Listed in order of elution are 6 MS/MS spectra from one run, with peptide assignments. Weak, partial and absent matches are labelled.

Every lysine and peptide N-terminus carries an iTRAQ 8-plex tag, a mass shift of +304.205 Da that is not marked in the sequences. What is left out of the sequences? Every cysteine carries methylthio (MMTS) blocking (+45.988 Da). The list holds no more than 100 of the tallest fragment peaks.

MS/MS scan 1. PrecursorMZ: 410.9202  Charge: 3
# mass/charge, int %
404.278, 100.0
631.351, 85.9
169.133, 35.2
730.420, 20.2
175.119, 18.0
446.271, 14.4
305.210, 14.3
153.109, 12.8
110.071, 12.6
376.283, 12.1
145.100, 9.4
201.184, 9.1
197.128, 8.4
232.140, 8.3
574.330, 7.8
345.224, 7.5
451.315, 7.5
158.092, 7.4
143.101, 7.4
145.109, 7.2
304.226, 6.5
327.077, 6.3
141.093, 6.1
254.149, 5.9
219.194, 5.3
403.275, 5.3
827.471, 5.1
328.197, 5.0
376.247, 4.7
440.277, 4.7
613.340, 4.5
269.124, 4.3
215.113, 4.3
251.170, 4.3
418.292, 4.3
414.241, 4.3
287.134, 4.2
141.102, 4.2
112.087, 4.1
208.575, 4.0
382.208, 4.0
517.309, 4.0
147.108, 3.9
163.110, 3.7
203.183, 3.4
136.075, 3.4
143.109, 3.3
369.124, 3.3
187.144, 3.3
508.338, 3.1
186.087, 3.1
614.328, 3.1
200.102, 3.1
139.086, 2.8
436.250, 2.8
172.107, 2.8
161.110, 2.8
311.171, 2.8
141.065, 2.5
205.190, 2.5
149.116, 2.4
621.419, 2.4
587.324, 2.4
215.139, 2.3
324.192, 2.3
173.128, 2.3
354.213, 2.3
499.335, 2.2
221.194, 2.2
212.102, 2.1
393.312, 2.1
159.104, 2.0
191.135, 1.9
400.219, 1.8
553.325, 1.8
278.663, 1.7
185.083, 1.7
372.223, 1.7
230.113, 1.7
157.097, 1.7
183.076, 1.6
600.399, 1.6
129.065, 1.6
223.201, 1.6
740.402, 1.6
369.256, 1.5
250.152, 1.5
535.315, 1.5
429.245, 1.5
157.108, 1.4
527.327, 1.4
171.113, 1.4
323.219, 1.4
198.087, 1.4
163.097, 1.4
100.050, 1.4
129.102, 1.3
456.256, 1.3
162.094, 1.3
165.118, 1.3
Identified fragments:
- y1, 175.119
- y2, 232.140
- y3, 345.224
- y4, 446.271
- y5, 517.309
- y6, 574.330
- y7, 631.351
- y8, 730.420
- y9, 827.471
- y9^2, 414.241
- b1, 404.278
- b3, 600.399
- y1-H2O, 157.108
- y1-NH3, 158.092
- y2-NH3, 215.113
- y3-NH3, 328.197
- y4-NH3, 429.245
- y5-H2O^2, 250.152
- y6-H2O^2, 278.663
- y7-H2O, 613.340
- y7-NH3, 614.328
- a1, 376.283
- int. GA, 129.065
- int. VG-CO, 129.102
- int. VG, 157.097
- int. PV-CO, 169.133
- int. LG, 171.113
- int. GGA, 186.087
- int. TL-CO, 187.144
- int. PV, 197.128
- int. GAT-H2O, 212.102
- int. TL, 215.139
- int. GAT, 230.113
- int. PVG, 254.149
- int. GGAT, 287.134
- int. PVGG, 311.171
- int. PVGGA, 382.208
- imm(R-NH3), 112.087
- cleaved tag, 305.210
Hits:
  VPVGGATLGR (0.99)
Chemical formula: C47[13C]7H95N16[15N]O15
Intensity explained: 66%
Cleavages seen: 9 of 9

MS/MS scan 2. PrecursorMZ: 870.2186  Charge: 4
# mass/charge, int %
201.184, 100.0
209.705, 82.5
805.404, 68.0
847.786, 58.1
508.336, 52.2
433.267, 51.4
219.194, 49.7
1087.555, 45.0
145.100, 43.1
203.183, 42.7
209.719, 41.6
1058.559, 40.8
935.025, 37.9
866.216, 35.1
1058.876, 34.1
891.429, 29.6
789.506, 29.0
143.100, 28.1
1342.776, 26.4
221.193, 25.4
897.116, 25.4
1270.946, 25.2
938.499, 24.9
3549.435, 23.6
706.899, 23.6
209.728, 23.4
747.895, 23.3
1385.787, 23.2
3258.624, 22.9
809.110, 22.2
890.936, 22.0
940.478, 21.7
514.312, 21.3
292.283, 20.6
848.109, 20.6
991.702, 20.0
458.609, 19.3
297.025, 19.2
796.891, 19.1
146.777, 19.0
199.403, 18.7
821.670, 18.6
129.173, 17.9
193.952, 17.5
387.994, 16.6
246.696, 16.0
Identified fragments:
- y2, 508.336
- y5, 789.506
- y6, 938.499
- y12^2, 935.025
- b1, 433.267
- b10^2, 747.895
- b11^2, 805.404
- b13^2, 890.936
- b14^2, 940.478
- b16^3, 809.110
- b18^3, 897.116
- b11-NH3^2, 796.891
Hits:
  QVSYNVVRDEN(deam)GNVKLDCPAIGK (0.90)
Chemical formula: C129[13C]21H249N40[15N]3O46S2
Intensity explained: 27%
Cleavages seen: 9 of 22

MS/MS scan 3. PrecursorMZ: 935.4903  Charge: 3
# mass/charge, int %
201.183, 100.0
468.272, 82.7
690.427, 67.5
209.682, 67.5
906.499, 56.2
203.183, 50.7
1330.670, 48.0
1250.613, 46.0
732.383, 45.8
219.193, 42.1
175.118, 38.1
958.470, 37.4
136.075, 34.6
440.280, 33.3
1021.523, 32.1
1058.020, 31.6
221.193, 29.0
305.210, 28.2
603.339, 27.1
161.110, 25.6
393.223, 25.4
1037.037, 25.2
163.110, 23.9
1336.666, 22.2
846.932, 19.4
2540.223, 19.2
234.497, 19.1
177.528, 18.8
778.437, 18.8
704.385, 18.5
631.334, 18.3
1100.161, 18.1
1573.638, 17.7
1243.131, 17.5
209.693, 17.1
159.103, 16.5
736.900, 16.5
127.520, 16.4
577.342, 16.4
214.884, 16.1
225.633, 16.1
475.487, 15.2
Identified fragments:
- y1, 175.118
- y3, 393.223
- y5, 577.342
- y6, 690.427
- y8, 906.499
- y9, 1021.523
- y15^2, 1037.037
- b1, 468.272
- b2, 631.334
- b3, 732.383
- b5, 958.470
- b12^2, 1058.020
- a1, 440.280
- a2, 603.339
- a3, 704.385
- imm(Y), 136.075
- cleaved tag, 305.210
Hits:
  YYTPEYETKDTDILAAFR (0.99)
Chemical formula: C115[13C]14H194N28[15N]2O39
Intensity explained: 46%
Cleavages seen: 10 of 17

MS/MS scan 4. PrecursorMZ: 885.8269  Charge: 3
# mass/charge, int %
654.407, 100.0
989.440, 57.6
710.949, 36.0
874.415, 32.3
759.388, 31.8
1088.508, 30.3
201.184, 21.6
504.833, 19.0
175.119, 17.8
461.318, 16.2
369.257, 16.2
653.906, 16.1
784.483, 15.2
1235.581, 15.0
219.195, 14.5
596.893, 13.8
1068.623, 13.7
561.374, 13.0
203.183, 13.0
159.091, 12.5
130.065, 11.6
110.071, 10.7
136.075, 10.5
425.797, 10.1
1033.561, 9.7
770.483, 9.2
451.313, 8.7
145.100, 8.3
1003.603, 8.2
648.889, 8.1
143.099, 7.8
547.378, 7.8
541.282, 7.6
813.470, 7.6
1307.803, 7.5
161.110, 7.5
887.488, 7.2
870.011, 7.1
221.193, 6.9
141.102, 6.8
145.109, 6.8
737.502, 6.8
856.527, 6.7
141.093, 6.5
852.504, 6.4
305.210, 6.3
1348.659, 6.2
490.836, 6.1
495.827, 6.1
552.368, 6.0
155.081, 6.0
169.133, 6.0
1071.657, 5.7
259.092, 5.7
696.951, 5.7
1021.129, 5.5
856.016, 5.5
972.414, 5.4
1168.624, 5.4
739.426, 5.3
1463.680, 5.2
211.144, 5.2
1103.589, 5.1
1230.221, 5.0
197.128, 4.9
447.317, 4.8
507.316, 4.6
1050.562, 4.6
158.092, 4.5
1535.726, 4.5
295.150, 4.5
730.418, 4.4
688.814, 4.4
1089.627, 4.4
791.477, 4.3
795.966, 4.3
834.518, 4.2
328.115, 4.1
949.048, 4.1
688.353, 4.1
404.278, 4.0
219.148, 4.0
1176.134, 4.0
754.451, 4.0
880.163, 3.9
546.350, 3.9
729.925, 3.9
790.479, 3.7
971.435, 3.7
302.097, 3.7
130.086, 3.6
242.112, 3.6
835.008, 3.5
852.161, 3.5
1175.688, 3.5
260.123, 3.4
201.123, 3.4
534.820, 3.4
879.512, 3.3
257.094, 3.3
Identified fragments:
- y1, 175.119
- y5, 541.282
- y6, 688.353
- y7, 759.388
- y8, 874.415
- y9, 989.440
- y10, 1088.508
- y11, 1235.581
- y12, 1348.659
- y13, 1463.680
- b1, 737.502
- b1^2, 369.257
- b2^2, 425.797
- b3^2, 461.318
- b4^2, 504.833
- b5^2, 561.374
- b6^2, 596.893
- b7, 1307.803
- b7^2, 654.407
- b8^2, 710.949
- b9^2, 784.483
- b12^2, 949.048
- y1-NH3, 158.092
- y2-NH3, 295.150
- y9-H2O, 971.435
- y9-NH3, 972.414
- b4-H2O^2, 495.827
- b5-H2O^2, 552.368
- precursor-NH3^3, 880.163
- int. SL, 201.123
- int. N(deam)DA, 302.097
- imm(H), 110.071
- cleaved tag, 305.210
Hits:
  KLASLADLFVN(deam)DAFGTAHR (0.99)
Chemical formula: C106[13C]14H191N31[15N]2O34
Intensity explained: 55%
Cleavages seen: 15 of 18

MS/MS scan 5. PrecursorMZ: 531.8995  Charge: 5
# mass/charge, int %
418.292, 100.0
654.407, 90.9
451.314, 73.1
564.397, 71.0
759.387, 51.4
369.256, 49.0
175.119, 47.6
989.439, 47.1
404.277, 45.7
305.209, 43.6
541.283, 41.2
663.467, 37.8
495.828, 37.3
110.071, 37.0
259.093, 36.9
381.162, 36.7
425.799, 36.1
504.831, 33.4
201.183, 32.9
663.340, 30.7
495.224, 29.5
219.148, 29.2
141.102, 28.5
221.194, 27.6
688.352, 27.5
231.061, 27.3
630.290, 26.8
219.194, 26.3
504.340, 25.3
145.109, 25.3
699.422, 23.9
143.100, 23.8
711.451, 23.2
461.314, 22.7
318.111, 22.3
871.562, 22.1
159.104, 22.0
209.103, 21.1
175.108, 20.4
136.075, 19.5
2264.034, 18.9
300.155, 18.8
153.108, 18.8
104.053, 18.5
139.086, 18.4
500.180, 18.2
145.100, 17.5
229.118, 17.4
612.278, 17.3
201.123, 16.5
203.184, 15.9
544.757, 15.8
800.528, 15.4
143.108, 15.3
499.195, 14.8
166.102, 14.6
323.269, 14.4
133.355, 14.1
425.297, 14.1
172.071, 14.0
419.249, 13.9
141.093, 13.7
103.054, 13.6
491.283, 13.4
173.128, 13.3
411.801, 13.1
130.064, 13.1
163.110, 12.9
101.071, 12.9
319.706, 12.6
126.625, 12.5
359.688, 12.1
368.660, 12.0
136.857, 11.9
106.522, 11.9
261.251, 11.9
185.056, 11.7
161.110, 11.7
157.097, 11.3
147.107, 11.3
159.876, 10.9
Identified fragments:
- y1, 175.119
- y5, 541.283
- y6, 688.352
- y7, 759.387
- y9, 989.439
- y9^2, 495.224
- y10^2, 544.757
- b1^2, 369.256
- b2^2, 425.799
- b3^2, 461.314
- b4^2, 504.831
- b7^2, 654.407
- b4-H2O^2, 495.828
- int. LAD, 300.155
- imm(H), 110.071
- cleaved tag, 305.209
Hits:
  KLASLADLFVN(deam)DAFGTAHR (0.90)
Chemical formula: C106[13C]14H191N31[15N]2O34
Intensity explained: 30%
Cleavages seen: 11 of 18

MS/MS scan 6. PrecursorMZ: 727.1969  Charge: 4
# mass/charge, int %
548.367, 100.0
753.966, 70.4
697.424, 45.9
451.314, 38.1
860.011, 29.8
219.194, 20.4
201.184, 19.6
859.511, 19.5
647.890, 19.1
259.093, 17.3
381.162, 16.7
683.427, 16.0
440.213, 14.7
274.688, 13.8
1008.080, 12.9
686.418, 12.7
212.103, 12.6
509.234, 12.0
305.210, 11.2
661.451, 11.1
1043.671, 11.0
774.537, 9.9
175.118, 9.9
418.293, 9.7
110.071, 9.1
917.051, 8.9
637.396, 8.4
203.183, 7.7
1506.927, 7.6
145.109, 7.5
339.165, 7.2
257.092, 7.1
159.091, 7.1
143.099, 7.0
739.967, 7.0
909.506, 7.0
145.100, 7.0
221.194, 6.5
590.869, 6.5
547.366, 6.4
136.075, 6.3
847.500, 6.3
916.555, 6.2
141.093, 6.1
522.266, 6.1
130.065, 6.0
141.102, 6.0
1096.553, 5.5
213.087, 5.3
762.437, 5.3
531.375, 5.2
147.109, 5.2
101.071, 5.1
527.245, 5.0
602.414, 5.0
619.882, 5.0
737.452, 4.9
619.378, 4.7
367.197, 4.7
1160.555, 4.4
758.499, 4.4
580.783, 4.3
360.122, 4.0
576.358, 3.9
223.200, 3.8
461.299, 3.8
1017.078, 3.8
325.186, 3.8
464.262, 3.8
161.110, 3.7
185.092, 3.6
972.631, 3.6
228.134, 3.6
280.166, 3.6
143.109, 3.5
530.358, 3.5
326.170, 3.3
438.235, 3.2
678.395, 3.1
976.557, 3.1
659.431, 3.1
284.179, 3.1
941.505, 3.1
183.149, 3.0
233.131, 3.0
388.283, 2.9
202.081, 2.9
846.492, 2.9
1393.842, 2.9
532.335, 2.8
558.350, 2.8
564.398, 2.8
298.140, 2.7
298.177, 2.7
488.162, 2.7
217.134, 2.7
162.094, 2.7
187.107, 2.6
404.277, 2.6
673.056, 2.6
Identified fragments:
- y1, 451.314
- y2, 548.367
- y2^2, 274.688
- y3, 661.451
- y4, 774.537
- b1, 418.293
- b2, 531.375
- b3, 602.414
- b4, 659.431
- b5, 758.499
- b7, 972.631
- b8, 1043.671
- b9^2, 590.869
- b10^2, 619.378
- b11^2, 647.890
- b12, 1393.842
- b12^2, 697.424
- b13, 1506.927
- b13^2, 753.966
- b15^2, 860.011
- b16^2, 916.555
- b18^2, 1017.078
- y2-H2O, 530.358
- b18-H2O^2, 1008.080
- int. PN(deam)-CO, 185.092
- int. SV, 187.107
- int. NS, 202.081
- int. PN(deam), 213.087
- int. IN, 228.134
- int. IPN(deam), 326.170
- int. PN(deam)IN, 440.213
- int. PN(deam)INS, 527.245
- imm(H), 110.071
- cleaved tag, 305.210
- b10^2 isotope, 619.882
- b16^2 isotope, 917.051
Hits:
  LLAGVTIAHGGVIPN(deam)INSVLLPK (0.50)
  LLAGVTIAHGGVIPNIN(deam)SVLLPK (0.40)

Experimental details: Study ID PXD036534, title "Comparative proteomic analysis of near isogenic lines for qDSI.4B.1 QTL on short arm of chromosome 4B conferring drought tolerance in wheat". The sample originates from Triticum aestivum. Near-isogenic wheat lines differing at the drought tolerance QTL qDSI.4B.1 on chromosome 4BS (tolerant versus susceptible isolines) were grown under well-watered or drought stress conditions, and flag leaves were sampled 7 days after anthesis. Leaf proteomes were compared by iTRAQ 8-plex labelling to find proteins behind the tolerance, with three biological replicates. Flag leaf protein extracted in SDS buffer, chloroform/methanol precipitated, trypsin digested, reduced/alkylated (TCEP/MMTS), iTRAQ 8-plex labelled and pooled; high-pH C18 fractionation into 12 fractions; nanoLC C18 on Q Exactive HF, data-dependent MS/MS. Experimental condition: strain: near-isogenic line pair qDSI.4B.1-8; material: flag leaf; time: 7 days after anthesis; fraction: 8. Digestion enzyme: trypsin. These spectra were measured on Q Exactive HF.